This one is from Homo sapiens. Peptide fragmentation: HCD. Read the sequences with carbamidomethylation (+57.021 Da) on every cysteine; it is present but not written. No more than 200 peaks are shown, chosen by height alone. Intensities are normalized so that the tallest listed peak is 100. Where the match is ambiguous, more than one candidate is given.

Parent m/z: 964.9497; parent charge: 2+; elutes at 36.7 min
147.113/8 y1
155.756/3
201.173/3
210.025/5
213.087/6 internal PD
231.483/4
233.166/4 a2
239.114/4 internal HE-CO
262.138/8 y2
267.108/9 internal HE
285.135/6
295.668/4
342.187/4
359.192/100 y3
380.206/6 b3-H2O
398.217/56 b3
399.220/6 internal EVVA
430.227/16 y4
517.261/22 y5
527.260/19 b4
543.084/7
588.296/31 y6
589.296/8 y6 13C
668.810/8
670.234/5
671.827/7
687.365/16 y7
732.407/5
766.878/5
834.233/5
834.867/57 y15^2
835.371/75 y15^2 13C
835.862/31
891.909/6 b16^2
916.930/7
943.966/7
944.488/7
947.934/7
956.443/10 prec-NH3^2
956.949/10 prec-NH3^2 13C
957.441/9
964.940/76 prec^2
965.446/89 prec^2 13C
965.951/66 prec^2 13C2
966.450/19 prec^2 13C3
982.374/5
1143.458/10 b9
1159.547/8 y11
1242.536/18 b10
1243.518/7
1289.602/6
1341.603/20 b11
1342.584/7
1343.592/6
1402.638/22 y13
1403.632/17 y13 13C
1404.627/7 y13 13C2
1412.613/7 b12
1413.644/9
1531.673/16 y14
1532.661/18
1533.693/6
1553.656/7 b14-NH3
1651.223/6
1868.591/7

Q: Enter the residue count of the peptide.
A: Number of residues: 17.

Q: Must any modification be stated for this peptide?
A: No, there is none to report.

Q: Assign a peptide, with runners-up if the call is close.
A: FLHENEDEEVVASAPDK
Match confidence: very strong, 99%
Other candidates: n/a

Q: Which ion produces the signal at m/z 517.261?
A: Assignment for m/z 517.261: y5, i.e. the last 5 residues (SAPDK), charge 1+.

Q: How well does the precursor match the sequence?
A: Computed m/z 964.9473, giving +2.5 ppm error.

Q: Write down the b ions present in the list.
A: b3, b4, b9, b10, b11, b12 and b16.